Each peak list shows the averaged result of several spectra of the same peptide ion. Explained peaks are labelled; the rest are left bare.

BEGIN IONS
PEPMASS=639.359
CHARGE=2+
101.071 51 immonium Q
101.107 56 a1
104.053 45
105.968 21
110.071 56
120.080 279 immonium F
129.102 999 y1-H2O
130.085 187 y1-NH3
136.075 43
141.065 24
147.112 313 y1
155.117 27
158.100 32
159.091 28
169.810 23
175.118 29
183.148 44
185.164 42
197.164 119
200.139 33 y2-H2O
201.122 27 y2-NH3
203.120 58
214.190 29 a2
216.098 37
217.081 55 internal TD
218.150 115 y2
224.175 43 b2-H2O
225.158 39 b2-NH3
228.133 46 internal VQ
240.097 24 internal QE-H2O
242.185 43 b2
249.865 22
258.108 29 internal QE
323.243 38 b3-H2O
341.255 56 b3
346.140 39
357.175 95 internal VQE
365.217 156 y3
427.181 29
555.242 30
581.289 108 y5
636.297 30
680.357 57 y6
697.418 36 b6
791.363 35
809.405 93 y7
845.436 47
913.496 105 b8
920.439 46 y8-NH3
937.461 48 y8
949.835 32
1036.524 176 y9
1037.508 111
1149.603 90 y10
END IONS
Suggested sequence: KLVQEVTDFAK
P(correct): 0.99
PTMs: none
Formula: C58H96N14O18
Monoisotopic mass: 1276.7027 Da
Source protein: Albumin (Alb, P07724)
Protein's organism: Mus musculus

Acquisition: This one is from Mus musculus. Acquired with HCD fragmentation.